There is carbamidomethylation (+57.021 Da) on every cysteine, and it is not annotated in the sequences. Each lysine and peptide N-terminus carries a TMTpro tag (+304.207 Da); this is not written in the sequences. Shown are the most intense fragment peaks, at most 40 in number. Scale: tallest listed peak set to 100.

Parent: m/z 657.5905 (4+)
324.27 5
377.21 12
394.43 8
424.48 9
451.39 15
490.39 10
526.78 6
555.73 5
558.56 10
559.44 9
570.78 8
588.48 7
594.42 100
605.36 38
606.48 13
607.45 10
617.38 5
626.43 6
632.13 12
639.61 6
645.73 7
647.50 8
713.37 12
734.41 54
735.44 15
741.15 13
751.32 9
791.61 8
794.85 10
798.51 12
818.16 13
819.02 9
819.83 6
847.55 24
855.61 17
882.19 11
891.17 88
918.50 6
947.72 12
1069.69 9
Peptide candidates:
* EVLLLHNNDQDNALEDLMAR, probability 0.90
Modified residues: only the fixed ones
Molecular formula: C105[13C]7H184N30[15N]2O38S
Calculated monoisotopic mass: 2626.3346 Da
Intensity explained: 55%
Backbone bonds with an ion: 8 of 19
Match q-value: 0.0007
Precursor neutral mass: 2626.333 Da
Explained peaks: 377.21 (y3), 424.48 (y7 2+), 490.39 (y4), 588.48 (y5-NH3), 605.36 (y5), 606.48 (y5 isotope), 734.41 (y6), 735.44 (y6 isotope), 741.15 (b10 2+), 798.51 (b11 2+), 847.55 (y7), 855.61 (b12 2+), 882.19 (b13-H2O 2+), 891.17 (b13 2+), 918.50 (y8), 947.72 (b14 2+), 1069.69 (b16 2+)

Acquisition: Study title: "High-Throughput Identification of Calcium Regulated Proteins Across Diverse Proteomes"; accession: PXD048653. The sample analysed here came from Homo sapiens. Experimental condition: strain: HEK293T; material: cell lysate, soluble fraction after heating; treatment: thermal gradient 42-62 °C (PISA); fraction: 2. The peptides result from digestion with trypsin. The spectra come from Orbitrap Eclipse, and fragmentation was by CID. Expect fragment mass errors of up to 0.5 m/z.